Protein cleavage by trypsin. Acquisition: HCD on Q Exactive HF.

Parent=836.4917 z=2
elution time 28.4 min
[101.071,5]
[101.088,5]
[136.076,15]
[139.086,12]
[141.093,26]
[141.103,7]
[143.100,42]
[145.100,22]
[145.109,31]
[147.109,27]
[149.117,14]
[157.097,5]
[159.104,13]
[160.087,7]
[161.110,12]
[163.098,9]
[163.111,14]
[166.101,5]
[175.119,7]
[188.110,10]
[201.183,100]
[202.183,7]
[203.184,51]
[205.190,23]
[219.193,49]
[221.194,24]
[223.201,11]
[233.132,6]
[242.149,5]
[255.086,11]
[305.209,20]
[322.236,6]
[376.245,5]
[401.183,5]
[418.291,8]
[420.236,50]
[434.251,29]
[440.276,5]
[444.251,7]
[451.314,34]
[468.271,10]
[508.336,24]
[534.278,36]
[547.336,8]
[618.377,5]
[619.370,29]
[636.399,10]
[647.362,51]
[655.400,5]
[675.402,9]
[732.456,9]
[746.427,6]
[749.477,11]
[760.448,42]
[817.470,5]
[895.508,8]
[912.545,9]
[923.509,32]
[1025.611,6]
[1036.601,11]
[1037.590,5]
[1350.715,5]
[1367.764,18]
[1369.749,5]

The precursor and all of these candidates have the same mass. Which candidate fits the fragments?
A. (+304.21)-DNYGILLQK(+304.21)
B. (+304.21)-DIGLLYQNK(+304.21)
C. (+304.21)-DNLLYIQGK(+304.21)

It's C: (+304.21)-DNLLYIQGK(+304.21). Matched b and y ions by option: 3 for A, 2 for B and 12 for C.

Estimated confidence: 0.99
Annotation: 101.071 (immonium Q), 136.076 (immonium Y), 305.209 (intact tag), 420.236 (b1), 451.314 (y1), 508.336 (y2), 534.278 (b2), 619.370 (a3), 636.399 (y3), 647.362 (b3), 732.456 (y4-NH3), 749.477 (y4), 760.448 (b4), 895.508 (y5-NH3), 912.545 (y5), 923.509 (b5), 1025.611 (y6), 1036.601 (b6)